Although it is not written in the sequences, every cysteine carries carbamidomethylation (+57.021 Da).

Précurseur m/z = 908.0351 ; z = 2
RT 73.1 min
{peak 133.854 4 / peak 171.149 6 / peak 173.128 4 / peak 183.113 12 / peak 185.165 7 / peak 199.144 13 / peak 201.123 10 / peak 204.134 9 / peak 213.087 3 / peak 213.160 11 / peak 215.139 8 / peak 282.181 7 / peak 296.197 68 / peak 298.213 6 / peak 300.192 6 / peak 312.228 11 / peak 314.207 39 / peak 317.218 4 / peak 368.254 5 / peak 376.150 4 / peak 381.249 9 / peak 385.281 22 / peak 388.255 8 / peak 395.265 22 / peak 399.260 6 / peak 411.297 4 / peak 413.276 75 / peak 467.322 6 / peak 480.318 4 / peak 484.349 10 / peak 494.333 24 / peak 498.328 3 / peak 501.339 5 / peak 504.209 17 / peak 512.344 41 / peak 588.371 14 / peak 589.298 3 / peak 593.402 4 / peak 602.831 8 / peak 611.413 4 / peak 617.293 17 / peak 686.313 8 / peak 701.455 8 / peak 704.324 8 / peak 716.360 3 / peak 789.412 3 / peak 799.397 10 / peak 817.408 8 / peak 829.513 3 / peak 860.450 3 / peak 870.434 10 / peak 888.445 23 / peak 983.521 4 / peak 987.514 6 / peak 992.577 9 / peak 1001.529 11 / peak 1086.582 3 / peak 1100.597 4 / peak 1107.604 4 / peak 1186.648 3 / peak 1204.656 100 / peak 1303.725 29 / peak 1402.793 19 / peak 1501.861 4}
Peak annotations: 204.134: y2 +GK, 317.218: y3 +I, 388.255: y4 +A, 501.339: y5 +L, 588.371: y6 +S, 701.455: y7 +L, 829.513: y8 +Q, 992.577: y9 +Y, 1107.604: y10 +D, 1204.656: y11 +P, 602.831: y11 2+, 1303.725: y12 +V, 1402.793: y13 +V, 1501.861: y14 +V, 201.123: b2 +VT, 314.207: b3 +L, 413.276: b4 +V, 512.344: b5 +V, 611.413: b6 +V, 300.192: y3-NH3, 1186.648: y11-H2O, 183.113: b2-H2O, 296.197: b3-H2O, 395.265: b4-H2O, 494.333: b5-H2O, 593.402: b6-H2O, 173.128: a2, 385.281: a4, 484.349: a5, 171.149: int VV-CO, 185.165: int LV-CO, 199.144: int VV, 213.087: int PD, 213.160: int LV, 215.139: int TL, 298.213: int VVV, 312.228: int LVV, 376.150: int PDY, 411.297: int LVVV, 504.209: int PDYQ, 617.293: int PDYQL, 704.324: int PDYQLS
Ranked matches: {"VTLVVVPDYQLSLAIGK": "99%"}
Mass error: +0.2 ppm
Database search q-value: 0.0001
Protein match: Transcription termination/antitermination protein NusA (nusA, A0A857DFZ6)
Organism: Dehalobacter restrictus
Order taken from the database: V1-T2, G16-K17

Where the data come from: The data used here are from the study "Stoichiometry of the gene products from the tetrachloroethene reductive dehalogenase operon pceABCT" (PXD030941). The sample under study is from Dehalobacter restrictus. Digested with trypsin. Instrument used: Orbitrap Exploris 480. Fragmentation used: HCD.